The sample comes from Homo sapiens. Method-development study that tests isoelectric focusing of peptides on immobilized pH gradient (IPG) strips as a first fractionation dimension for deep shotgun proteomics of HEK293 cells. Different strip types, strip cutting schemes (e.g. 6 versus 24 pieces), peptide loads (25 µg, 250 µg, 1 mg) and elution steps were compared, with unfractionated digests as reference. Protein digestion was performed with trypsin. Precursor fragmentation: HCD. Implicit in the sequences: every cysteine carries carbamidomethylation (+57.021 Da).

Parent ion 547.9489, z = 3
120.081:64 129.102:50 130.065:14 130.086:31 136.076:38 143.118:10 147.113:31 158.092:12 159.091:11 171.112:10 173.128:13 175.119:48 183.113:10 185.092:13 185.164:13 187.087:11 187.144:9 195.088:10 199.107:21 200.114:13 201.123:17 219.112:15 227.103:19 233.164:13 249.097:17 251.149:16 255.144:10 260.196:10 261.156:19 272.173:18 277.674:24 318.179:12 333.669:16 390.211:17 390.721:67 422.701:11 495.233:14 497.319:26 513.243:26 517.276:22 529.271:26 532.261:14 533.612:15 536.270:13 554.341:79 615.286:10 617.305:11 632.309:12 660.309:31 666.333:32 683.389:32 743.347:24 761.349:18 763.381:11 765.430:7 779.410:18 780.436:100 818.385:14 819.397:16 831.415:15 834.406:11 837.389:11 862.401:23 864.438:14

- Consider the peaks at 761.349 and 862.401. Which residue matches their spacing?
  Difference 101.052, in line with threonine (T) (residue mass 101.048).

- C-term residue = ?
  Arginine, written R.

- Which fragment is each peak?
  Imm-F at 120.08 | y1-NH3 at 158.09 | internal TP-CO at 171.11 | y1 at 175.12 | internal TP at 199.11 | b1 at 200.11 | internal PE at 227.10 | y2-NH3 at 255.14 | y2 at 272.17 | y5^2 at 277.67 | y7^2 at 390.72 | b7-H2O^2 at 422.70 | b4-H2O at 495.23 | y4 at 497.32 | b4 at 513.24 | y5 at 554.34 | b5 at 660.31 | y6 at 683.39 | b6-H2O at 743.35 | b6 at 761.35 | y7 at 780.44 | a7 at 834.41 | b7 at 862.40

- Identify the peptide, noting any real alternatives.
  [Carbamyl]-RPESFTTPEGPKPR, near certain, 99%